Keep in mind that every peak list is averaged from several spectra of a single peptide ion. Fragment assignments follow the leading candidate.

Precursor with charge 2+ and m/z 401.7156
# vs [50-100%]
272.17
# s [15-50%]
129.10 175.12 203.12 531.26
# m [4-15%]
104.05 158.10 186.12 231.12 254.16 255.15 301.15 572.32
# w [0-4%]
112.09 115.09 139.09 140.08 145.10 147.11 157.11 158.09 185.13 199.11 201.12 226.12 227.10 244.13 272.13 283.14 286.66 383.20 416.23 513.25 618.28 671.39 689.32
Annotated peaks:
imm(M) 104.05
imm(R-17) 112.09
y1-18 157.11
y1-17 158.09
y1 175.12
int. GK 186.12
a2 203.12
b2 231.12
int. KD 244.13
y2-18 254.16
y2-17 255.15
y2 272.17
y5^2 286.66
int. GKD 301.15
b4 416.23
b5-18 513.25
b5 531.26
y5 572.32
y6 671.39
Proposed sequence: MVGKDPR
Probability: 99%
Next best: none close
Modifications: none
Theoretical neutral mass: 801.4167 Da
Share of listed intensity explained: 80%
Bonds covered: 5 of 6
Protein match: Periplasmic serine endoprotease DegP (degP, P0C0V0)
Position in protein: 153-159
Residues the ladder does not order: G3-K4

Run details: The sample under study is from Escherichia coli. Fragmentation was carried out by HCD.